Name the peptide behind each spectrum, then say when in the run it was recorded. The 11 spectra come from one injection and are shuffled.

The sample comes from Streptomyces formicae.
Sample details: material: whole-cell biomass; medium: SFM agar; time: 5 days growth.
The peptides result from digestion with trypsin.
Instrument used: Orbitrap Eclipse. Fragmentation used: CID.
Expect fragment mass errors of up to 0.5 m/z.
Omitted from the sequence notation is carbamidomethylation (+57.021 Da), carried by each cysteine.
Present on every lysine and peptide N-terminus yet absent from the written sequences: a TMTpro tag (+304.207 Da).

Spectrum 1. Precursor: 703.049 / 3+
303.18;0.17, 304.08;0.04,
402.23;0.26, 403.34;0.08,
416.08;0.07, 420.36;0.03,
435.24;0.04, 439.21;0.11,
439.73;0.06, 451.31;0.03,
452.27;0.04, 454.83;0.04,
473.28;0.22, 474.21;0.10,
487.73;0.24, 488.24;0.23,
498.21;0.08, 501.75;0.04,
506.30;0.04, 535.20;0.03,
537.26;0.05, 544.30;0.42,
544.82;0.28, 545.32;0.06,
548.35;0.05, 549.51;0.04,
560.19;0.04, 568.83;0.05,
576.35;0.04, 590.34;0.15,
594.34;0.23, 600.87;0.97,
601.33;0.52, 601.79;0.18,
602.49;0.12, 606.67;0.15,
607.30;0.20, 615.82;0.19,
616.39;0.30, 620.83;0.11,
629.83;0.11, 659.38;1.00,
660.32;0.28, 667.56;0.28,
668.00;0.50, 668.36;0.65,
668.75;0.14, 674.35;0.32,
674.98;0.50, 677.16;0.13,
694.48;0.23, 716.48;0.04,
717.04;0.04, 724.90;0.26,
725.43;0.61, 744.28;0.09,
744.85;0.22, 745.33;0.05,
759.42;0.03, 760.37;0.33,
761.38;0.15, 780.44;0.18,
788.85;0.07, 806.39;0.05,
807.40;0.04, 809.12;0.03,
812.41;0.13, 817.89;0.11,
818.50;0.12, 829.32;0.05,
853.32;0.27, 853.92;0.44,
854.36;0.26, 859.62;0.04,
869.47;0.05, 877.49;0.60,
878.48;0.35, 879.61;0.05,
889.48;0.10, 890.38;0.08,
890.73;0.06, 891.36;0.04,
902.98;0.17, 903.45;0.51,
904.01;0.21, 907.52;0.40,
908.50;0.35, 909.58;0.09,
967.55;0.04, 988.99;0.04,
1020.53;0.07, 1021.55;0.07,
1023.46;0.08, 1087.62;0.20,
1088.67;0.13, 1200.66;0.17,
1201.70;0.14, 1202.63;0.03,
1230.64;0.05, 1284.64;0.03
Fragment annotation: y2 at 303.18, y3 at 402.23, y3 13C at 403.34, y4 at 473.28, b8++ at 544.30, a3 at 548.35, b3 at 576.35, b9++ at 600.87, y11++ at 615.82, y6 at 659.38, y6 13C at 660.32, b10++ at 674.35, b11++ at 724.90, y7 at 760.37, y7 13C at 761.38, b5 at 806.39, b13++ at 817.89, b14++ at 853.92, b6 at 877.49, b6 13C at 878.48, y8-H2O at 889.48, b15++ at 903.45, y8 at 907.52, y9 at 1020.53, b8 at 1087.62, b8 13C at 1088.67, b9 at 1200.66, b9 13C at 1201.70, y11 at 1230.64
Best candidate: SLADDAPLLFTGEAVQR
Certainty: very strong, 99%
Next best: none in contention
Elution time: 89.9 minutes

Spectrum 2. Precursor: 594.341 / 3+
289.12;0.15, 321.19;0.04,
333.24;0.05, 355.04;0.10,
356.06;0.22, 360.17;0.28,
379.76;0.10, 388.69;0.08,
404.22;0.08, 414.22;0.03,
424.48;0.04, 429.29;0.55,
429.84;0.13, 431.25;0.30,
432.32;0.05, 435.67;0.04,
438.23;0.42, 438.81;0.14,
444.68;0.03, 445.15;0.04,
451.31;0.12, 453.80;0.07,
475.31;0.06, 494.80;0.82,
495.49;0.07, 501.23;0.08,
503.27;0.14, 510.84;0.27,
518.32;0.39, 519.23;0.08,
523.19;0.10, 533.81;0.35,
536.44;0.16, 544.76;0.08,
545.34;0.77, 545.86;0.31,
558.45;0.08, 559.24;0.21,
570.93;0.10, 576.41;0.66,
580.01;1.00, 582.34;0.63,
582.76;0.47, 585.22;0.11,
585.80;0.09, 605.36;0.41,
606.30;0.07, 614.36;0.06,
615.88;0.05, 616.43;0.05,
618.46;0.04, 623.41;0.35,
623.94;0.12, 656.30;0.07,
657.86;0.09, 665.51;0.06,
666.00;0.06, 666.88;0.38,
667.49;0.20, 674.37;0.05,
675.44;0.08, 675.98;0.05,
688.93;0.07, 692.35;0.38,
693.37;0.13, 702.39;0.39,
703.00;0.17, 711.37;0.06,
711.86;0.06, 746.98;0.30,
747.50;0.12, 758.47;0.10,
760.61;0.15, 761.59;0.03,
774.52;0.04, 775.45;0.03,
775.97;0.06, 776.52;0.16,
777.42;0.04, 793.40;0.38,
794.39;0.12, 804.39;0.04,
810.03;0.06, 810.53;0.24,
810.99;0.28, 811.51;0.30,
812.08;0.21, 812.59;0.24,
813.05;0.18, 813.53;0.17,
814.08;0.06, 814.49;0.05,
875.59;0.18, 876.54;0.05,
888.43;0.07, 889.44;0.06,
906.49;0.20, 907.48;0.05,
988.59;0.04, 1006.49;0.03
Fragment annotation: y2 at 289.12, y3 at 360.17, y4-NH3 at 414.22, y4 at 431.25, y4 13C at 432.32, y9++ at 453.80, b7++ at 494.80, y5-NH3 at 501.23, y10++ at 503.27, y5 at 518.32, y5 13C at 519.23, b8-H2O++ at 536.44, b8++ at 545.34, b9-H2O++ at 580.01, y12++ at 582.34, y6 at 605.36, y6 13C at 606.30, b3 at 618.46, b10-H2O++ at 623.41, b11-H2O++ at 666.88, y7-H2O at 674.37, b4 at 675.44, y7 at 692.35, y7 13C at 693.37, b12-H2O++ at 702.39, b13++ at 746.98, b5-H2O at 758.47, b5 at 776.52, b5 13C at 777.42, y8 at 793.40, y8 13C at 794.39, b6 at 875.59, b6 13C at 876.54, y9 at 906.49, y9 13C at 907.48
Best candidate: TVIGTVLTSSSAANR
Certainty: very strong, 99%
Next best: none in contention
Elution time: 73.6 minutes

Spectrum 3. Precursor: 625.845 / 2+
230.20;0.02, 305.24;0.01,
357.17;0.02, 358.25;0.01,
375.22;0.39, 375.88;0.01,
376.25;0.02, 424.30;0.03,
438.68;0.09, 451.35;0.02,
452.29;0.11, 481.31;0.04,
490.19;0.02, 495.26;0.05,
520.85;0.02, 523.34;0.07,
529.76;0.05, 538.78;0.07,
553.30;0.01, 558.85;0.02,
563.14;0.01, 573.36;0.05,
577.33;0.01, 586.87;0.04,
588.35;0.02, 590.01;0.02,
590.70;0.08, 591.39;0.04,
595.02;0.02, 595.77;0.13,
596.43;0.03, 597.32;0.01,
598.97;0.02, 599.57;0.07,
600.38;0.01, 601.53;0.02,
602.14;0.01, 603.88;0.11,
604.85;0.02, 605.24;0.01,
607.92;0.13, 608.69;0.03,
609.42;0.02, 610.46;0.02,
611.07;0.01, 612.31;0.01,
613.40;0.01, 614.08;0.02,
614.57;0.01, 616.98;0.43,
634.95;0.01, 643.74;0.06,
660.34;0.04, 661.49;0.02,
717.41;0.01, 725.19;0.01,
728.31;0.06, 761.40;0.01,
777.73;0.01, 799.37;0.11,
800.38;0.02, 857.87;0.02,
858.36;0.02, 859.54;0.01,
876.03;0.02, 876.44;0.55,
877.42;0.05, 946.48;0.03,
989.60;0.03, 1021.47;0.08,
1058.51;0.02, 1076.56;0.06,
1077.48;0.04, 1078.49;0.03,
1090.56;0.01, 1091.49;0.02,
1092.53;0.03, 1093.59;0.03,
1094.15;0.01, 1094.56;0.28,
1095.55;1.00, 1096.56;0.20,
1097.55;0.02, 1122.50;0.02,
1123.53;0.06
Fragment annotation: y3-H2O at 357.17, y3 at 375.22, a1 at 424.30, b5++ at 438.68, b1 at 452.29, y4 at 490.19, a2 at 495.26, b2 at 523.34, y5-H2O at 573.36, y5 at 591.39, precursor-H2O++ at 616.98, b3 at 660.34, b3 13C at 661.49, y6 at 728.31, y7 at 799.37, y7 13C at 800.38, b5-H2O at 858.36, b5-H2O 13C at 859.54, b5 at 876.44, b5 13C at 877.42, b6 at 989.60, b7-H2O at 1058.51, b7 at 1076.56, b7 13C at 1077.48
Best candidate: FAHTDLSR
Certainty: very strong, 99%
Next best: none in contention
Elution time: 47.4 minutes

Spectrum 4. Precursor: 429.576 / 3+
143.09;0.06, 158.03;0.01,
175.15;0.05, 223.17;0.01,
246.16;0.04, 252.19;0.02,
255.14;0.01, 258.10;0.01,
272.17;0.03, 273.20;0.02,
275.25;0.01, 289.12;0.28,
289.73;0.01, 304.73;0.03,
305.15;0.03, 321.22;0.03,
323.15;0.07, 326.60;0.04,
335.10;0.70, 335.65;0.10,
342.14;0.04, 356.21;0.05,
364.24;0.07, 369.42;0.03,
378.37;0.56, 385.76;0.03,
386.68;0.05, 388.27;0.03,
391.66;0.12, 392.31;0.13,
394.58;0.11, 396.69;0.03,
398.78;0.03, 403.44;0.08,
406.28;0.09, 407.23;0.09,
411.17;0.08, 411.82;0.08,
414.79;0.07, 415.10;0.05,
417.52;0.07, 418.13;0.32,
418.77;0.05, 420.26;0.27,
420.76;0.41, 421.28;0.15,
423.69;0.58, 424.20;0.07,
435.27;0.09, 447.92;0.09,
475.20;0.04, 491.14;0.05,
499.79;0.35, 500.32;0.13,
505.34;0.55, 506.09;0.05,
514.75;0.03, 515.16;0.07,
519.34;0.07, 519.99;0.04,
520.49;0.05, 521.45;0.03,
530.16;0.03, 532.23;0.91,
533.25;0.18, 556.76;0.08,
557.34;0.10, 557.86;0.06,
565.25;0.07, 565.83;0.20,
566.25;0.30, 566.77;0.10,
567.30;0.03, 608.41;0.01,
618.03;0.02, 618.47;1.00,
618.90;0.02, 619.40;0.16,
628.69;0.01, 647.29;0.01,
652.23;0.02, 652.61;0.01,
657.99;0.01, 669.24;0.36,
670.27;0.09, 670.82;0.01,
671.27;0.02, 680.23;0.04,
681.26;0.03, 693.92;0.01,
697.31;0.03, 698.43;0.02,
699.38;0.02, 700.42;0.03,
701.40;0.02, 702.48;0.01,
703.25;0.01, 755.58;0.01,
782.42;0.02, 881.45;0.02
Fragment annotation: y1 at 175.15, y2 at 289.12, y5++ at 335.10, b4++ at 378.37, y6++ at 391.66, b1 at 406.28, y3 at 418.13, precursor-H2O+++ at 423.69, b5++ at 435.27, b6++ at 499.79, b2 at 505.34, y4 at 532.23, y4 13C at 533.25, b7++ at 556.76, b3 at 618.47, y5 at 669.24, y5 13C at 670.27, y6 at 782.42, y7 at 881.45
Best candidate: TVLHNENR
Certainty: very strong, 99%
Next best: none in contention
Elution time: 34.7 minutes

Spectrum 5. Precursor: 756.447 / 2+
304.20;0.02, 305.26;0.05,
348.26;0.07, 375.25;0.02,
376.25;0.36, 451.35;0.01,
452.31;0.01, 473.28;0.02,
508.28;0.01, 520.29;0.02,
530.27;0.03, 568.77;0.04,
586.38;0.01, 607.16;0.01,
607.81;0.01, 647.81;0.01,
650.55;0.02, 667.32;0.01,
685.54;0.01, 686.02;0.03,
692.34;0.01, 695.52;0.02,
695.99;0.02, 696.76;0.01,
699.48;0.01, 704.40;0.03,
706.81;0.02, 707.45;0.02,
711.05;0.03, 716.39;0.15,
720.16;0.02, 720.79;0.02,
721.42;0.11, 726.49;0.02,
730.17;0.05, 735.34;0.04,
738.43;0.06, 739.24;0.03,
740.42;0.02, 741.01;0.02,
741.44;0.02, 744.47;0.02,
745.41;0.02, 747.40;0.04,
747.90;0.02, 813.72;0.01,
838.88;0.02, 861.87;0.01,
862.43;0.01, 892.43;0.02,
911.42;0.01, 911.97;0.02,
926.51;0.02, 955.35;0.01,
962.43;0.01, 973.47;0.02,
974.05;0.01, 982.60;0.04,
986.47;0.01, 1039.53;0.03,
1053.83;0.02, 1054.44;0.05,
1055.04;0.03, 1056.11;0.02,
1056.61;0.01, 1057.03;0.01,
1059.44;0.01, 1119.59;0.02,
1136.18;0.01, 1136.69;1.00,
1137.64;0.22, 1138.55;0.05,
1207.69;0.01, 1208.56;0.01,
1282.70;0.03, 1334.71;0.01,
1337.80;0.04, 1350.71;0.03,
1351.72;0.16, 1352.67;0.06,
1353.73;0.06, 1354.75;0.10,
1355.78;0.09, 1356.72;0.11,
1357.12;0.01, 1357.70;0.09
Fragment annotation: a1 at 348.26, b1 at 376.25, b3 at 530.27, y11++ at 568.77, b5-H2O at 738.43, b5-H2O 13C at 739.24, precursor-H2O++ at 747.40, y9 at 982.60, y11 at 1136.69, y11 13C at 1137.64, b11 at 1337.80
Best candidate: APGPEGLLVQAR
Certainty: very strong, 99%
Next best: none in contention
Elution time: 68.8 minutes

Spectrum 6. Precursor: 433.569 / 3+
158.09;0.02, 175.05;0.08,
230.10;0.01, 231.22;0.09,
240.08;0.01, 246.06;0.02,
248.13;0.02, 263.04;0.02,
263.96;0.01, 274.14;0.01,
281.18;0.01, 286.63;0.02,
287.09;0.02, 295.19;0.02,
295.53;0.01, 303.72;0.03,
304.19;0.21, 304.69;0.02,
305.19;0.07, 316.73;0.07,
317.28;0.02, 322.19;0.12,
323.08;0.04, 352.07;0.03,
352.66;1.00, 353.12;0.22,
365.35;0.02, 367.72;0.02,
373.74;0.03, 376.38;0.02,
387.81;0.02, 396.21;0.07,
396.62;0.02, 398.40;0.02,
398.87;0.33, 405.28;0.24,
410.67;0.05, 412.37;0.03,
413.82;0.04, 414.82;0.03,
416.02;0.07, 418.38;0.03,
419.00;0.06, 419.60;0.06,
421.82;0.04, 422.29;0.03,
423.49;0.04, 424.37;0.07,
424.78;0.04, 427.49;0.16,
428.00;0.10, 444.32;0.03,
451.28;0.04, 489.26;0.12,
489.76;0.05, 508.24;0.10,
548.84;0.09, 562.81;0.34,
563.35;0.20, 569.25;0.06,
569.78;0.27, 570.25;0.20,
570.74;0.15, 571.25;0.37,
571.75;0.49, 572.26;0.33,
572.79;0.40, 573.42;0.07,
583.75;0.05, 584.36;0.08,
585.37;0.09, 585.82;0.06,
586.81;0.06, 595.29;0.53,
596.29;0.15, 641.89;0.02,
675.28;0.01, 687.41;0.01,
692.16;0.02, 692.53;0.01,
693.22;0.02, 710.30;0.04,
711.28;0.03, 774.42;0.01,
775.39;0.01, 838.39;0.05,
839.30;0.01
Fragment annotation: y1 at 175.05, b1++ at 231.22, y2-H2O at 304.19, y2 at 322.19, b3++ at 352.66, b4++ at 396.21, b5++ at 489.26, y3 at 508.24, b6++ at 562.81, y4 at 595.29, y4 13C at 596.29, y5 at 710.30, y6 at 838.39, y6 13C at 839.30
Best candidate: RQDSWFR
Certainty: very strong, 99%
Next best: none in contention
Elution time: 54.7 minutes

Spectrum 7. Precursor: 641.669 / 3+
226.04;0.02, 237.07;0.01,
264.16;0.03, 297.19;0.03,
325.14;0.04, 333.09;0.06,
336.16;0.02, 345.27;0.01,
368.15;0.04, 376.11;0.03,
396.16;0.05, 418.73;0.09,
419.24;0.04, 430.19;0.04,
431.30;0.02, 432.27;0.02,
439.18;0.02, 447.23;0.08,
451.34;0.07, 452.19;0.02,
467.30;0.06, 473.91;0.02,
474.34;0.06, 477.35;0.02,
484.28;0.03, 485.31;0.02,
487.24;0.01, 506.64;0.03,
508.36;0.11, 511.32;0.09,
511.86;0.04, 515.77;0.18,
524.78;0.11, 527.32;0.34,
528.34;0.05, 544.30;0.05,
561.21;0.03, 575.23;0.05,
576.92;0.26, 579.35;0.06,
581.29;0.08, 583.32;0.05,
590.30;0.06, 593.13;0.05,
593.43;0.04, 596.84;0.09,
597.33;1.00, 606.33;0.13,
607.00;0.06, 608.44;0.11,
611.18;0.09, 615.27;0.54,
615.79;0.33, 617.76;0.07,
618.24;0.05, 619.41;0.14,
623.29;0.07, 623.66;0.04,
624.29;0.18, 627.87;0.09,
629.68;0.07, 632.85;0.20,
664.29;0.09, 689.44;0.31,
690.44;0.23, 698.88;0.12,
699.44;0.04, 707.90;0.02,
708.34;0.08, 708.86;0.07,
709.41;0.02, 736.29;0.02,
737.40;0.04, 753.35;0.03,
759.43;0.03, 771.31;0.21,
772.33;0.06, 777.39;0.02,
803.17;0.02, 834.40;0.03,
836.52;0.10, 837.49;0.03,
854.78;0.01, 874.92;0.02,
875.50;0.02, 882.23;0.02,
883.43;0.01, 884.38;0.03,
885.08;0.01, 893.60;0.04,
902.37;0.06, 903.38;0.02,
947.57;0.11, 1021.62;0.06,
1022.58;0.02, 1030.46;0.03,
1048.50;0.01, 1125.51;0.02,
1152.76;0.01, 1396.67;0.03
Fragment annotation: y5++ at 264.16, y3 at 333.09, b5++ at 418.73, y4 at 430.19, b6++ at 447.23, b7++ at 511.32, y9++ at 515.77, y5 at 527.32, y5 13C at 528.34, y10++ at 544.30, b8++ at 576.92, b3 at 590.30, y11++ at 617.76, b4 at 689.44, b10++ at 698.88, y14++ at 759.43, y7 at 771.31, y7 13C at 772.33, b5 at 836.52, b5 13C at 837.49, b6 at 893.60, y8 at 902.37, y8 13C at 903.38, b7 at 1021.62, b7 13C at 1022.58, y9 at 1030.46, b10 at 1396.67
Best candidate: TALVFGQMDEPPGTR
Certainty: very strong, 99%
Next best: none in contention
Elution time: 76.3 minutes

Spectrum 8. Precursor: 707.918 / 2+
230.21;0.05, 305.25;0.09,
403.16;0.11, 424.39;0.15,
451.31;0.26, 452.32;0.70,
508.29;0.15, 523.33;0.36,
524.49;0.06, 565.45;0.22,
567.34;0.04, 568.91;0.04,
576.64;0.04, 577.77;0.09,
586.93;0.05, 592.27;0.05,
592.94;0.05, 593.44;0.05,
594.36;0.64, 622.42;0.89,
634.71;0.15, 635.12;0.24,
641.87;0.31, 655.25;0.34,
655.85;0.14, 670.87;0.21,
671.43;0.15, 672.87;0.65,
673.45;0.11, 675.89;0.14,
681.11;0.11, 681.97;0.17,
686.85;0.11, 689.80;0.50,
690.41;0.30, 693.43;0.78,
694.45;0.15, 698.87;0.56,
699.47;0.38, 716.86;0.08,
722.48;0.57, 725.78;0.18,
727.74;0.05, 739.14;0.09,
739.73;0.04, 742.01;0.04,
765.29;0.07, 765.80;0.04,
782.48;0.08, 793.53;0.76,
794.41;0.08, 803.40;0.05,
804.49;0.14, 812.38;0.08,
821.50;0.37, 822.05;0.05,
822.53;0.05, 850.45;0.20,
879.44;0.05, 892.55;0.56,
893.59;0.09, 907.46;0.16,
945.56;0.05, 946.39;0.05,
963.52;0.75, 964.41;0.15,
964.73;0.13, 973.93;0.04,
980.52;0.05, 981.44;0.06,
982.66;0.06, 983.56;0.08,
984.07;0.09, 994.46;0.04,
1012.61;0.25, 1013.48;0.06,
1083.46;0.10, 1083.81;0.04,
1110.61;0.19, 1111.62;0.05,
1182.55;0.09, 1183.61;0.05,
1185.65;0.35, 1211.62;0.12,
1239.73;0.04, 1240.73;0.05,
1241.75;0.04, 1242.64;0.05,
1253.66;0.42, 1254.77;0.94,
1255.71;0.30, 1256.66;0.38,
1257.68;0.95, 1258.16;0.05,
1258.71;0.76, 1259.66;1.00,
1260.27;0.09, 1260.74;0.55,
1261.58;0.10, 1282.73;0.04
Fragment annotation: a1 at 424.39, y1 at 451.31, b1 at 452.32, y2 at 508.29, b2 at 523.33, b2 13C at 524.49, y3 at 565.45, b3 at 594.36, y4 at 622.42, y5 at 693.43, y5 13C at 694.45, precursor-H2O++ at 698.87, b4 at 722.48, b5 at 793.53, b5 13C at 794.41, y6-NH3 at 804.49, y6 at 821.50, b6 at 850.45, y7 at 892.55, y7 13C at 893.59, b7 at 907.46, y8-H2O at 945.56, y8 at 963.52, y8 13C at 964.41
Best candidate: FAAQAGGGK
Certainty: very strong, 99%
Next best: none in contention
Elution time: 53.5 minutes

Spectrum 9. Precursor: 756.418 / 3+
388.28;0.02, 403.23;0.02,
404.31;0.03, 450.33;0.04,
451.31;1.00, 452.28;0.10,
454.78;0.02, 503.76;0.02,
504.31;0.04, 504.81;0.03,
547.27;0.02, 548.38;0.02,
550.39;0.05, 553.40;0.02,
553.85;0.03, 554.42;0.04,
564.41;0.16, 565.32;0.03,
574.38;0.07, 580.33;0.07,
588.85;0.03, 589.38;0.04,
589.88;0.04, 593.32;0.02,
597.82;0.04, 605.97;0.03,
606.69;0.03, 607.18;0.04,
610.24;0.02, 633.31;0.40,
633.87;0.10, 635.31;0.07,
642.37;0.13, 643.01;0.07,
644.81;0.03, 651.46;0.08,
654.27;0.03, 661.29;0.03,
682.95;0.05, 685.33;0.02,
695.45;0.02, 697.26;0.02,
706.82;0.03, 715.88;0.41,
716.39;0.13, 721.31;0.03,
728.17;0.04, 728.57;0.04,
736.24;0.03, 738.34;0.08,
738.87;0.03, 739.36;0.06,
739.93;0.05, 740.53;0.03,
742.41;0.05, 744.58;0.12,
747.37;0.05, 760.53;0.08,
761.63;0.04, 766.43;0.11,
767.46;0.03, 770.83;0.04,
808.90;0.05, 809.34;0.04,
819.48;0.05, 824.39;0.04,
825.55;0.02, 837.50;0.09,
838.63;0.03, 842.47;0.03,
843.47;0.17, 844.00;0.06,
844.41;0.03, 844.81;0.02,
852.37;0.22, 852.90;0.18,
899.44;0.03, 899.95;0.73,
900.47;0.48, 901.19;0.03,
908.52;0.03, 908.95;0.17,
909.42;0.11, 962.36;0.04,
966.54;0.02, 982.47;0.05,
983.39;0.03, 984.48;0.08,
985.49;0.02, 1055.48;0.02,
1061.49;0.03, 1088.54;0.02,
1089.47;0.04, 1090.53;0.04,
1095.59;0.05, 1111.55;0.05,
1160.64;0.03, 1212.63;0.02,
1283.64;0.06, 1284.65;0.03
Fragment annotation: b1 at 404.31, y1 at 451.31, y1 13C at 452.28, y2 at 564.41, y2 13C at 565.32, b3 at 574.38, b10-H2O++ at 633.31, b10++ at 642.37, y3 at 651.46, b11++ at 715.88, y4 at 766.43, y4 13C at 767.46, y5-H2O at 819.48, b5 at 824.39, b5 13C at 825.55, y5 at 837.50, y5 13C at 838.63, b14-H2O++ at 843.47, b14++ at 852.37, b15-H2O++ at 899.95, b15++ at 908.95, y6-H2O at 966.54, b7 at 982.47, b7 13C at 983.39, y6 at 984.48, y6 13C at 985.49, b8 at 1111.55, b9 at 1212.63, b10 at 1283.64, b10 13C at 1284.65
Best candidate: VAVSYGTETAFADSLK
Certainty: very strong, 99%
Next best: none in contention
Elution time: 82.1 minutes

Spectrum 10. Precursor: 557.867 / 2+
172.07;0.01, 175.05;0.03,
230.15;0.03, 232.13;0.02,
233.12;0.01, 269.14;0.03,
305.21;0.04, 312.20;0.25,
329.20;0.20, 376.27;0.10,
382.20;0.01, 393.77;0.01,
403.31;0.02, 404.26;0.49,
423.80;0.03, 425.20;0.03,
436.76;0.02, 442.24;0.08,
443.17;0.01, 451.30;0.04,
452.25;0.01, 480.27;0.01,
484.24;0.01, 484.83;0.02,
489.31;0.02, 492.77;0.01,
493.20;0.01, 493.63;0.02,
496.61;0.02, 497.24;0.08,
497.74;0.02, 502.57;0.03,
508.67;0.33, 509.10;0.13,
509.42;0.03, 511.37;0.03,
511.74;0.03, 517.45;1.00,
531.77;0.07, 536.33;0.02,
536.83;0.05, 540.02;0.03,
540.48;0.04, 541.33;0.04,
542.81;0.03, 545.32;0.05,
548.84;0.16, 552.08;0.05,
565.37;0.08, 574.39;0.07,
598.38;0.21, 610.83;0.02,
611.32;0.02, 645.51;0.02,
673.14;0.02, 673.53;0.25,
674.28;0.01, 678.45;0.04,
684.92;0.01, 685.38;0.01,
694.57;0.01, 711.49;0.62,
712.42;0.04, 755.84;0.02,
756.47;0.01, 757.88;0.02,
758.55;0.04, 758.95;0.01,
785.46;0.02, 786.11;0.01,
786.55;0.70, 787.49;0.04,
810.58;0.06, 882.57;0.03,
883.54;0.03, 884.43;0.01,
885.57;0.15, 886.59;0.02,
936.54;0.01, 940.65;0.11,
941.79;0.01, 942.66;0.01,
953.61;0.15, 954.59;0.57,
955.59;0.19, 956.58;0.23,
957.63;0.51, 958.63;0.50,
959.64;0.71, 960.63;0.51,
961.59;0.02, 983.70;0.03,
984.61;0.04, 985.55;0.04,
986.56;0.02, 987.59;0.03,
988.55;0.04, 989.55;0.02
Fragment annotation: y1 at 175.05, y3-NH3 at 312.20, y3 at 329.20, a1 at 376.27, b1 at 404.26, y4-NH3 at 425.20, y4 at 442.24, y4 13C at 443.17, b2 at 517.45, y5 at 541.33, precursor-H2O++ at 548.84, b3 at 574.39, y6 at 598.38, a4 at 645.51, b4 at 673.53, y7 at 711.49, y7 13C at 712.42, a5 at 758.55, b5 at 786.55, b5 13C at 787.49, b6 at 883.54, b6 13C at 884.43, b7 at 940.65, b7 13C at 941.79
Best candidate: VLGVLPGR
Certainty: very strong, 99%
Next best: none in contention
Elution time: 69.6 minutes

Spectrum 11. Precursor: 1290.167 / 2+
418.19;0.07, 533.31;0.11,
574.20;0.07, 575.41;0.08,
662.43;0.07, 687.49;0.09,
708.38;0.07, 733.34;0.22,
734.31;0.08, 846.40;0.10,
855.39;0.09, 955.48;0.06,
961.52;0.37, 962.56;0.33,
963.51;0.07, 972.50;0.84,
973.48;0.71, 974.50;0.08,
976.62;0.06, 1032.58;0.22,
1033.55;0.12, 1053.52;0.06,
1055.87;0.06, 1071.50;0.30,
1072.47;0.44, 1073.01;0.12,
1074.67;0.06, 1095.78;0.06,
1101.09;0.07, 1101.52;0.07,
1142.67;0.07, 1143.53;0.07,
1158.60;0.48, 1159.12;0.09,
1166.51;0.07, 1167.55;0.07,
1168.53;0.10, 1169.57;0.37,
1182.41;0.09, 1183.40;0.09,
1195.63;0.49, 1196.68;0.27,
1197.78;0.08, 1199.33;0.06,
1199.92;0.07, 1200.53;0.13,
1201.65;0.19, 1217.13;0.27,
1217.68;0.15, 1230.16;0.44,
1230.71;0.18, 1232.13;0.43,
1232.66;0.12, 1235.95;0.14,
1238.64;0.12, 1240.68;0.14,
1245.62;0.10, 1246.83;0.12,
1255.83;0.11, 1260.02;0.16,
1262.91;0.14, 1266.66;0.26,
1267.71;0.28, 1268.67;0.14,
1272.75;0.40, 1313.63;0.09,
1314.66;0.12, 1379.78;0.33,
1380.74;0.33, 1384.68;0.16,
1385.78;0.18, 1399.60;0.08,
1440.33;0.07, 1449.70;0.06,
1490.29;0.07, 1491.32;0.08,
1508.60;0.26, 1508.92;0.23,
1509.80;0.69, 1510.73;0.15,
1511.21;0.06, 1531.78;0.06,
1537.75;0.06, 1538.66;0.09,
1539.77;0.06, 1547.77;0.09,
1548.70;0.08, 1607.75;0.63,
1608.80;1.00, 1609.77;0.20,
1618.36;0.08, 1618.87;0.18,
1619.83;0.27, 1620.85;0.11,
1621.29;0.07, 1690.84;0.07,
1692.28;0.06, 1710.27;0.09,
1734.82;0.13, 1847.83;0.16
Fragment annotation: b1 at 418.19, b2 at 533.31, y5 at 574.20, b3 at 662.43, y6 at 687.49, b4 at 733.34, b4 13C at 734.31, b5 at 846.40, y9-NH3 at 955.48, b6 at 961.52, y9 at 972.50, b7 at 1032.58, b7 13C at 1033.55, y10-H2O at 1053.52, y10 at 1071.50, b8 at 1195.63, b8 13C at 1196.68, y11 at 1200.53, a9 at 1238.64, b9 at 1266.66, y12 at 1313.63, b10 at 1379.78, b10 13C at 1380.74, y13 at 1384.68, y13 13C at 1385.78, b11 at 1508.92, y14 at 1547.77, y14 13C at 1548.70, b12 at 1607.75, y15 at 1618.87
Best candidate: LDEALDAYALEVPSTLHGDFV
Certainty: very strong, 99%
Next best: none in contention
Elution time: 104.0 minutes